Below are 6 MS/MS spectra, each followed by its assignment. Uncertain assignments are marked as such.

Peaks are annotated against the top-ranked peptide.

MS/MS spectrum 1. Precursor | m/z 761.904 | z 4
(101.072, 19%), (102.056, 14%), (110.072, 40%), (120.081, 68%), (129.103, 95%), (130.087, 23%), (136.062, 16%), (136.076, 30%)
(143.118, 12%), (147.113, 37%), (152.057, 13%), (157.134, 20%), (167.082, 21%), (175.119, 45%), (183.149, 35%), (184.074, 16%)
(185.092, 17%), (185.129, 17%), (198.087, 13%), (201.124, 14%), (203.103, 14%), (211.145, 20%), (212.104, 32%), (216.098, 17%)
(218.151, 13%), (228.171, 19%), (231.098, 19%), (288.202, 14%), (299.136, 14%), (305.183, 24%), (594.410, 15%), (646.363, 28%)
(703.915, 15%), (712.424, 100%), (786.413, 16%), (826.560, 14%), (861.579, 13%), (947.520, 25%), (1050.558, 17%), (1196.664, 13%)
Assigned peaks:
- 101.072: imm(Q)
- 129.103: y1-H2O+
- 130.087: y1-NH3+
- 147.113: y1+
- 201.124: y2-NH3+
- 211.145: b2-NH3+
- 218.151: y2+
- 228.171: b2+
- 299.136: int. SPN
- 305.183: y3+
- 594.410: b5+
- 646.363: y6+
- 786.413: y8-H3PO4+
- 861.579: b8+
ID: VKRPIPLGIQTNGINTASPNSAS[Phospho]PLMSAK as its M+2 isotope
Est. probability: 55%
Alternatives: VKRPIPLGIQTNGINTAS[Phospho]PNSASPLMSAK as its M+2 isotope (confidence 20%); VKRPIPLGIQTN[Deamidated]GINTASPNSAS[Phospho]PLMSAK as its M+1 isotope (confidence 5%)

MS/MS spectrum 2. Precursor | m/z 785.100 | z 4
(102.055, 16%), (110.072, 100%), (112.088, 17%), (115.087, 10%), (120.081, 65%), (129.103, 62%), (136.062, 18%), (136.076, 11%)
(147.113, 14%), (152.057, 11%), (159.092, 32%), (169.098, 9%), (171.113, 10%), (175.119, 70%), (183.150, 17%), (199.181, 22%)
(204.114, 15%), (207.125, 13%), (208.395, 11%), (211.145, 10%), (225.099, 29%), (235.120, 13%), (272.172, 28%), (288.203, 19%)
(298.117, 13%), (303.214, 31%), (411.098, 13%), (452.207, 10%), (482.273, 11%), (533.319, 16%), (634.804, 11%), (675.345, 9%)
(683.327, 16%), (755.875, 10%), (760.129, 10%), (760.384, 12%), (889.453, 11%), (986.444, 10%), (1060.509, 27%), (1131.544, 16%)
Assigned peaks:
- 102.055: imm(E)
- 110.072: imm(H)
- 112.088: imm(R-NH3)
- 159.092: imm(W)
- 175.119: y1+
- 207.125: int. PH-CO
- 225.099: int. HS
- 235.120: int. PH
- 298.117: b2-NH3+
- 303.214: y2+
- 452.207: b3+
- 634.804: y11++
- 675.345: y5+
- 683.327: y12++
- 889.453: y16++
- 986.444: y8-NH3+
- 1060.509: y9+
- 1131.544: y10+
ID: WQHSPDGM[Oxidation]VHS[Phospho]PTLTPHAGAQEEENKR as its M+2 isotope
Est. probability: 45%
Alternatives: WQHS[Phospho]PDGM[Oxidation]VHSPTLTPHAGAQEEENKR as its M+2 isotope (confidence 40%)
The site of the modification is ambiguous.

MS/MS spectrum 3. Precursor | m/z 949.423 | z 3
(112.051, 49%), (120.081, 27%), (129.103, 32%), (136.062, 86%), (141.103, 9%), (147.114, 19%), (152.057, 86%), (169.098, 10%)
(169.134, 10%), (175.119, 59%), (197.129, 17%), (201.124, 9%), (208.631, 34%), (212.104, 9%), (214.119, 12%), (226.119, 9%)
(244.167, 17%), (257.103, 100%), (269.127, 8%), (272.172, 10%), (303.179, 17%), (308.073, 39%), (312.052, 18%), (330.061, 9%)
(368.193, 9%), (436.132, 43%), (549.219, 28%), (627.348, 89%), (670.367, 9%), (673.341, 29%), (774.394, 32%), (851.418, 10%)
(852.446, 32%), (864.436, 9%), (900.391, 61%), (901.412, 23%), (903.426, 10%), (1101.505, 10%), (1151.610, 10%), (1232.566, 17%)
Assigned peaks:
- 129.103: a2+
- 175.119: y1+
- 303.179: y2+
- 368.193: b5-H2O+
- 673.341: y6+
- 774.394: y7+
- 903.426: y8+
- 1101.505: y10-H3PO4+
ID: VGAGTPVTSDAVSDASVMT[Phospho]DETGGQQQR as its M+2 isotope
Est. probability: 40%
Alternatives: VGAGT[Phospho]PVTSDAVSDASVMTDETGGQQQR as its M+2 isotope (confidence 10%); VGAGTPVTSDAVSDAS[Phospho]VMTDETGGQQQR as its M+2 isotope (confidence 5%)
The site of the modification is ambiguous.

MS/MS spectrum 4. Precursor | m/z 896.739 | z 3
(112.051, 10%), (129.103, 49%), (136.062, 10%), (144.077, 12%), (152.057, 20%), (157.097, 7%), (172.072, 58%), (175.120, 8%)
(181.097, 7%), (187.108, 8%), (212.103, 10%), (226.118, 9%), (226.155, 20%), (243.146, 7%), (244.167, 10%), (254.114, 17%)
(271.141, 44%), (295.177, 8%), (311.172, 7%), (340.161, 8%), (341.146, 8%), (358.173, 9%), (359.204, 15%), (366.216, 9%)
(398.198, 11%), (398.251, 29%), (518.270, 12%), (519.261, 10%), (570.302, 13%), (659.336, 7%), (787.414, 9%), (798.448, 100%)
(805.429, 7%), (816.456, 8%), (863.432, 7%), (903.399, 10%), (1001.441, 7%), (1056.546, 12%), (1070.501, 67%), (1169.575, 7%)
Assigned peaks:
- 144.077: a2+
- 172.072: b2+
- 175.120: y1+
- 243.146: a3+
- 254.114: b3-NH3+
- 271.141: b3+
- 340.161: b4-H2O+
- 341.146: b4-NH3+
- 358.173: b4+
- 518.270: y5+
- 1070.501: y11-H3PO4+
- 1169.575: y12-H3PO4+
ID: NGVSPTTGANYTEKVPS[Phospho]NGTNGAQSR as its M+1 isotope
Est. probability: 50%
Alternatives: NGVSPTTGANYTEKVPSNGT[Phospho]NGAQSR as its M+1 isotope (confidence 40%)
The site of the modification is ambiguous.

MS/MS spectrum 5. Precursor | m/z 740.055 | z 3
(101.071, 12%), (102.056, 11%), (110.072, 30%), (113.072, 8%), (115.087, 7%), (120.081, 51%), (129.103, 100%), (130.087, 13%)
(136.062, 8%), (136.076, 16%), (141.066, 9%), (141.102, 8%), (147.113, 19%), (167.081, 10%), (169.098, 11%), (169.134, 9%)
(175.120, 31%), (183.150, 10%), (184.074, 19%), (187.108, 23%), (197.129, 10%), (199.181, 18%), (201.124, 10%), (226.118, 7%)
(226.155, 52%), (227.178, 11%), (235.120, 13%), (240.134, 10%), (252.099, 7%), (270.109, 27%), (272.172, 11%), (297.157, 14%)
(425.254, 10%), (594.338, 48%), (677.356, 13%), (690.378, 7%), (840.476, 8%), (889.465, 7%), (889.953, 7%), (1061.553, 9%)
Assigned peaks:
- 101.071: imm(Q)
- 175.120: y1+
- 187.108: a2+
- 272.172: y2+
- 594.338: y5+
- 840.476: y15-H3PO4++
- 889.465: y15++
ID: DVPKPAQKPPQQKT[Phospho]PPQPR as its M+1 isotope
Est. probability: 60%

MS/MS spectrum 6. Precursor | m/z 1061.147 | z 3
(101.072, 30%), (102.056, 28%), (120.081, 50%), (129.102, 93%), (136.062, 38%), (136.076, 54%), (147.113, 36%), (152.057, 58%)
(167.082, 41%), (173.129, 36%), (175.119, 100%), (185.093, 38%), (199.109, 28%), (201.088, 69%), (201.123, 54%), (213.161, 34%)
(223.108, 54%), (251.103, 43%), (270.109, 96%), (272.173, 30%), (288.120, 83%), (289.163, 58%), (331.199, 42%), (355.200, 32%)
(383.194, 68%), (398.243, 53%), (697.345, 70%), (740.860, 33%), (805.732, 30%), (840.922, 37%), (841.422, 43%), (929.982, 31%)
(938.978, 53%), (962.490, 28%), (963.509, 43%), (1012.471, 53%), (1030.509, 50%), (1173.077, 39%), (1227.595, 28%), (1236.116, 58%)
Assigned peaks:
- 102.056: imm(E)
- 136.076: imm(Y)
- 167.082: int. SP-H2O
- 173.129: int. SL-CO
- 175.119: y1+
- 185.093: int. SP
- 199.109: int. PT
- 201.088: b2+
- 201.123: int. SL
- 223.108: int. SY-CO
- 251.103: int. SY
- 270.109: b3-H2O+
- 288.120: b3+
- 289.163: y3+
- 383.194: b4-H2O+
- 697.345: y14++
- 740.860: y15++
- 840.922: y17++
- 841.422: y17++ iso1
- 929.982: y19-H2O++
- 938.978: y19++
- 1030.509: y22-H3PO4++
- 1173.077: y25-H3PO4++
ID: AESLLGS[Phospho]PTSGGS[Phospho]PVSLSPRPSSSVSGSYGGR as its M+1 isotope
Est. probability: 75%
Alternatives: AES[Phospho]LLGSPTSGGS[Phospho]PVSLSPRPSSSVSGSYGGR as its M+1 isotope (confidence 5%)
The site of the modification is ambiguous.

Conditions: The origin of the sample is Neurospora crassa. Digestion of the proteins employed trypsin. Instrument: Q Exactive.